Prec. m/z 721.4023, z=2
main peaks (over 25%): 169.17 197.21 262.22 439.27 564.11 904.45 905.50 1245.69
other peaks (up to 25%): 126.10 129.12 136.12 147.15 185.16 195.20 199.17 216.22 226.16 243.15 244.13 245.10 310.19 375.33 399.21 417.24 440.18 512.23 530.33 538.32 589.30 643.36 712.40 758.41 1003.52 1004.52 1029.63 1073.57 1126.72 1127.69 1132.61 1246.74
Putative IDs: {"PVIEVPSMTILDK": "secure"}
Modifications: none | Molecular formula: C65H112N14O20S | Precursor error: +0.2 ppm | Explained intensity: 68% | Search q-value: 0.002 | Measured neutral mass: 1440.790 Da
Fragment annotation: 904.45 -> y(8), 169.17 -> a(2), 197.21 -> b(2), 439.27 -> b(4), 1245.69 -> y(11), 262.22 -> y(2), 905.50 -> y(8) 13C, 1132.61 -> y(10), 1003.52 -> y(9), 310.19 -> b(3), 129.12 -> y(1)-H2O, 147.15 -> y(1), 538.32 -> b(5), 589.30 -> y(5), 375.33 -> y(3), 1246.74 -> y(11) 13C, 440.18 -> b(4) 13C, 712.40 -> parent-H2O²⁺, 1004.52 -> y(9) 13C

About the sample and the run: The material is from Mus musculus. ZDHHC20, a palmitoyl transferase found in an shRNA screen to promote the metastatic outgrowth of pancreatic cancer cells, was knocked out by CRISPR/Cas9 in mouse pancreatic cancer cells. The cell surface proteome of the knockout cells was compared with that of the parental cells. Digestion: trypsin. Spectra from Orbitrap Fusion Lumos, fragmentation method HCD. The fragment scans are low resolution (about ±0.5 m/z).